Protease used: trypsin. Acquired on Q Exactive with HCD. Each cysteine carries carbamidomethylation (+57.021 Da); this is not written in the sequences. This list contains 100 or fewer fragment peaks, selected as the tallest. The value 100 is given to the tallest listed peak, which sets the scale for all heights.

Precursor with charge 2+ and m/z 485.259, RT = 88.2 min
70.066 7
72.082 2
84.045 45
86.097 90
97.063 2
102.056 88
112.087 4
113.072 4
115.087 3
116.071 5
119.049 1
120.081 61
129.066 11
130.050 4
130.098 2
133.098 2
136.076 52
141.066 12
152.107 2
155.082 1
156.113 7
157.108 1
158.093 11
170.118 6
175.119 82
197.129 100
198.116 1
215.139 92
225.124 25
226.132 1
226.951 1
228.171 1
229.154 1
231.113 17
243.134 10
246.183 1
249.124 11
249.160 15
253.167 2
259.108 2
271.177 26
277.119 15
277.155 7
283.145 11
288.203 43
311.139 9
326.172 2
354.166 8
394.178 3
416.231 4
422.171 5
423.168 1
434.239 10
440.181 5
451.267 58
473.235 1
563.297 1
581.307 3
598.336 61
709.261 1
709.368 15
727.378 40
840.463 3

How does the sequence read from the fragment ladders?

The precursor ion at m/z 485.259 carries charge 2+, so its neutral mass is 968.503 Da.

y fragments, read from the C-terminus, starting with one water and one proton (19.018):
y1 175.119: +156.101 = R
y2 288.203: +113.084 = L/I
y3 451.267: +163.064 = Y
y4 598.336: +147.069 = F
y5 727.378: +129.042 = E
y6 840.463: +113.085 = L/I
Beyond the last y ion, up to the whole peptide (MH+): 129.05 = E

It matches ELEFYLR, which is 968.497 Da by calculation. Note that the steps do not separate L from I.

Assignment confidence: 0.99
Peaks accounted for: 84.045 [imm. E-18] | 86.097 [imm. L/I] | 102.056 [a1] | 112.087 [imm. R-17] | 120.081 [imm. F] | 136.076 [imm. Y] | 157.108 [y1-18] | 158.093 [y1-17] | 175.119 [y1] | 215.139 [a2] | 225.124 [b2-18] | 243.134 [b2] | 249.124 [int(EF-28)] | 249.160 [int(YL-28)] | 259.108 [int(EF-18)] | 271.177 [y2-17] | 277.119 [int(EF)] | 277.155 [int(YL)] | 283.145 [int(FY-28)] | 288.203 [y2] | 311.139 [int(FY)] | 354.166 [b3-18] | 422.171 [int(EFY-18)] | 434.239 [y3-17] | 440.181 [int(EFY)] | 451.267 [y3] | 581.307 [y4-17] | 598.336 [y4] | 709.368 [y5-18] | 727.378 [y5] | 840.463 [y6]